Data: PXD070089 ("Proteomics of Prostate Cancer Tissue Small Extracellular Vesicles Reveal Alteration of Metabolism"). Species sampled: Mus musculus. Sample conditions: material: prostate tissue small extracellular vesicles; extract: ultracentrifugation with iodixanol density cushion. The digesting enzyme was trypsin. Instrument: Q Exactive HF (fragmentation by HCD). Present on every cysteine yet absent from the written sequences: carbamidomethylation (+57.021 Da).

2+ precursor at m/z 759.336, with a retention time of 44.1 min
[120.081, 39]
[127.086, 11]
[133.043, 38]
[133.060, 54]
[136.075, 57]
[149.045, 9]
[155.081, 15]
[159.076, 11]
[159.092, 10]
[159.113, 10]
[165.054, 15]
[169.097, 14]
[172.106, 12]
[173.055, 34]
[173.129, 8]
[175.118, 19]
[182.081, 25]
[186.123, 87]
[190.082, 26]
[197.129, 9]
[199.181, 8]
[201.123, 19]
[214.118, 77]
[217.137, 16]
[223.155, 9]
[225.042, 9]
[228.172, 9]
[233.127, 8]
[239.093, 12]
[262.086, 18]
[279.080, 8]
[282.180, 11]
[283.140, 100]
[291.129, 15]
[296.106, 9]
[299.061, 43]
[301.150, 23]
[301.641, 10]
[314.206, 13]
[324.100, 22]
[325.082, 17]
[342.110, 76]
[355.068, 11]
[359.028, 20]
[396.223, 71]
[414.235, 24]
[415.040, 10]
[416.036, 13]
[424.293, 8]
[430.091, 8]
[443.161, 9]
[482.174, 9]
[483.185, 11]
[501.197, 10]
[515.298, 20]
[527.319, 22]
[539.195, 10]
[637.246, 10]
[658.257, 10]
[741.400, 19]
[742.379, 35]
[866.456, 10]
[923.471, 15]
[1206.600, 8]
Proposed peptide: NVSLIMSDTGGTCY, 0.99
Modified residues: only the fixed ones
Molecular formula: C62H100N16O24S2
Calculated monoisotopic mass: 1516.6538 Da
Cleavages seen: 8 of 13
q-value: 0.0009
Source protein: Immunoglobulin heavy constant mu (Ighm, P01872)
Location: 441-454
Protein's organism: Mus musculus
Termini: one end was not made by the enzyme
Assignments: C(cam) immonium at 133.043, Y immonium at 136.075, internal TG at 159.076, internal SL-CO at 173.129, y1 at 182.081, a2 at 186.123, internal SL at 201.123, b2 at 214.118, internal TC at 262.086, b3-H2O at 283.140, b3 at 301.150, internal SLI at 314.206, y2-H2O at 324.100, y2 at 342.110, b4-H2O at 396.223, b4 at 414.235, y3 at 443.161, y4-H2O at 482.174, b5 at 527.319, y5-H2O at 539.195, y6 at 658.257